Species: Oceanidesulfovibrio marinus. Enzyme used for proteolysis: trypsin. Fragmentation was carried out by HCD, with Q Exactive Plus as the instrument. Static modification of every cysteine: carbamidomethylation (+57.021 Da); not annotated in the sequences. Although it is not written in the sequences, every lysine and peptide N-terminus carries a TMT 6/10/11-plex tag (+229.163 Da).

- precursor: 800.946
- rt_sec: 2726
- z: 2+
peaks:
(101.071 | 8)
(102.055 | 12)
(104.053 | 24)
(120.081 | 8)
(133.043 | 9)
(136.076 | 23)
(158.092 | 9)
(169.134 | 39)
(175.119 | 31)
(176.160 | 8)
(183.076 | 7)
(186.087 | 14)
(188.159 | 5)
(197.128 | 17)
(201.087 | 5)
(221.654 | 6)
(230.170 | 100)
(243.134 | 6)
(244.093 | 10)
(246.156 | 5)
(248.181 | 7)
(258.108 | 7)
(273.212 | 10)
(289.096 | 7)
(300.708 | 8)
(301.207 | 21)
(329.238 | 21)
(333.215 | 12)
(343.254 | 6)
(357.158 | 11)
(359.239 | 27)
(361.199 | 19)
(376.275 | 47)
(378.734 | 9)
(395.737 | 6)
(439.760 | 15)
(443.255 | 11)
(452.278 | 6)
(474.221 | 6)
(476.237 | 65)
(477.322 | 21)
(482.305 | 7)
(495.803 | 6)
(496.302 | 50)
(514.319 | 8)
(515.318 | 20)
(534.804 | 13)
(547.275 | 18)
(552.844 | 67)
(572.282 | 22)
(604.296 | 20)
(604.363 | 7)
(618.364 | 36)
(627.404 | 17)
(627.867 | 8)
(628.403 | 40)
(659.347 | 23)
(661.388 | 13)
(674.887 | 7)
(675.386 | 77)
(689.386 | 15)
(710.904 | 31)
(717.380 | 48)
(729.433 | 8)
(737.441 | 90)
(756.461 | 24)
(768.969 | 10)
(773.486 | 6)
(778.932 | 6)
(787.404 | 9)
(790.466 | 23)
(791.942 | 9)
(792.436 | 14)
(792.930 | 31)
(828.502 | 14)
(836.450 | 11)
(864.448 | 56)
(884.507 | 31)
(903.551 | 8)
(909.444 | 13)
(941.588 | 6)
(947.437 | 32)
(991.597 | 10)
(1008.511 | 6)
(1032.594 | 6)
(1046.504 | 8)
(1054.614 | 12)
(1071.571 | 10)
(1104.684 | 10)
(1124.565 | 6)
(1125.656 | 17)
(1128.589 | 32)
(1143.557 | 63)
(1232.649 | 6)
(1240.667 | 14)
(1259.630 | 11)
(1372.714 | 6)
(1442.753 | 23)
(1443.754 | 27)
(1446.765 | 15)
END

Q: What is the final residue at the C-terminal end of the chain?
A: Lysine [K].

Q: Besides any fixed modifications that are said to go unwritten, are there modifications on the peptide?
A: No reportable modification.

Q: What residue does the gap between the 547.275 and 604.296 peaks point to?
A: The interval measures 57.021 and matches glycine (G), residue mass 57.021.

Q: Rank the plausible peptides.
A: MDAGLFPYTK (secure)

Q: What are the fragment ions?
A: 104.053 = immonium M; 120.081 = immonium F; 136.076 = immonium Y; 230.170 = intact tag; 244.093 = internal-DAG; 333.215 = a1; 376.275 = y1; 476.237 = b2; 477.322 = y2; 547.275 = b3; 604.296 = b4; 689.386 = a5; 717.380 = b5; 737.441 = y4; 791.942 = p-H2O²⁺; 792.436 = p-NH3²⁺; 836.450 = a6; 864.448 = b6; 884.507 = y5; 1054.614 = y7; 1124.565 = b8; 1125.656 = y8; 1240.667 = y9
Probable second peptide in the scan: VWLQEADGMPVCQGQDALR (3+, m/z 801.40): 175.119 = y1; 359.239 = y3; 515.318 = b2; 628.403 = b3; 659.347 = y6; 756.461 = b4; 787.404 = y7; 947.437 = y8; 1046.504 = y9; 1071.571 = b7; 1128.589 = b8; 1143.557 = y10; 1259.630 = b9